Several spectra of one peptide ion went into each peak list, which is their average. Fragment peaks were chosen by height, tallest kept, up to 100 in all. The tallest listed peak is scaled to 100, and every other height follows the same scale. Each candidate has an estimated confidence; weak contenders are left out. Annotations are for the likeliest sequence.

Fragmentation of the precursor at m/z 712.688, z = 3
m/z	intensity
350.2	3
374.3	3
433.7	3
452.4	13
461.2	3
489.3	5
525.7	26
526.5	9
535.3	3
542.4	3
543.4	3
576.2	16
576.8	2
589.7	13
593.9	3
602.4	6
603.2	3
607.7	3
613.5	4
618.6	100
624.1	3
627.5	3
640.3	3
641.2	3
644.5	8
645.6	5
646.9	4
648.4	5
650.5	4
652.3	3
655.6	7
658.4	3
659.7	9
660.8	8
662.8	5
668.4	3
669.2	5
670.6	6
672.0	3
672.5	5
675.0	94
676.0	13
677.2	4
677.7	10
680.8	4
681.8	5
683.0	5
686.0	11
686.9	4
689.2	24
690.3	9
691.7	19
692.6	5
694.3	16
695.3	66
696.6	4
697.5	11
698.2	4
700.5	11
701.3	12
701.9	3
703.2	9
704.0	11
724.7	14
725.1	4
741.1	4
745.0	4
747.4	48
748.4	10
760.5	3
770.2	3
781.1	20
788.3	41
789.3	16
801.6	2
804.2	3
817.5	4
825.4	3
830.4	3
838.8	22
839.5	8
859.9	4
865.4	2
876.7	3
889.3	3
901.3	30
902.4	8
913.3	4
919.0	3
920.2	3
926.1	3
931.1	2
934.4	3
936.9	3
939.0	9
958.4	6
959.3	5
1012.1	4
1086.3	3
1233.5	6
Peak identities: y4 535.3 | y6 747.4 | y7(2+) 452.4 | y8(2+) 525.7 | y9(2+) 589.7 | y10(2+) 618.6 | y11(2+) 675.0 | y12(2+) 724.7 | y13(2+) 781.1 | y14(2+) 838.8 | b4 461.2 | b5 576.2 | b6 689.2 | b7 788.3 | b8 901.3 | b9 958.4 | b11 1233.5 | b12(2+) 695.3 | b6 13C 690.3 | y6 13C 748.4 | b7 13C 789.3 | b8 13C 902.4
Leading candidate: Q(pyro)DAYDLVLGQFRPDVNFR - near certain
Modifications: cyclisation to pyroglutamate on Q1 | Intensity explained: 59% | Bonds covered: 10 of 17 | Species: Schizosaccharomyces pombe | Order not shown by the fragments: Q1-Y4, P13-D14, V15-R18

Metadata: Biological source: Schizosaccharomyces pombe. Precursors were fragmented using CID. Low-resolution MS/MS; allow 0.5 m/z on fragment masses.